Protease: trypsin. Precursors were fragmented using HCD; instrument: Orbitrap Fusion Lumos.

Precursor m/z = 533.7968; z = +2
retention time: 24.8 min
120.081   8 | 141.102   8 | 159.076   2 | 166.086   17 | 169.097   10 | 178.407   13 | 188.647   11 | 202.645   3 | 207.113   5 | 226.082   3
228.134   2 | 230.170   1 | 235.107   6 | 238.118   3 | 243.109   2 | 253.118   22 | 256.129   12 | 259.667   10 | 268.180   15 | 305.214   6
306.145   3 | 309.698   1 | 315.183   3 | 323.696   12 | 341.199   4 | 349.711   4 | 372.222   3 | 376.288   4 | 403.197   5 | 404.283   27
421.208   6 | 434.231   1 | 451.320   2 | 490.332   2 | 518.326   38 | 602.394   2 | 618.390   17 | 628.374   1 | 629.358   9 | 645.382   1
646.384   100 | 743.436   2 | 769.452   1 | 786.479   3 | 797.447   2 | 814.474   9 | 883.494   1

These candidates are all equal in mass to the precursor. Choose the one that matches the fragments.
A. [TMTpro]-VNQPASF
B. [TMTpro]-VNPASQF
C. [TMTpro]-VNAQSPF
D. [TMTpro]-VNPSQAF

A, peptide [TMTpro]-VNQPASF. How many b and y ions match? 8 for A, 3 for B, 3 for C and 3 for D.

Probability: 0.99
Fragment assignments: 166.086 = y1, 253.118 = y2, 421.208 = y4, 404.283 = b1, 518.326 = b2, 646.384 = b3, 743.436 = b4, 814.474 = b5, 235.107 = y2-H2O, 306.145 = y3-H2O, 403.197 = y4-H2O, 628.374 = b3-H2O, 629.358 = b3-NH3, 797.447 = b5-NH3, 883.494 = b6-H2O, 376.288 = a1, 490.332 = a2, 618.390 = a3, 786.479 = a5, 141.102 = int. PA-CO, 159.076 = int. AS, 169.097 = int. PA, 238.118 = int. PAS-H2O, 243.109 = int. NQ, 256.129 = int. PAS, 120.081 = immonium F, 305.214 = intact tag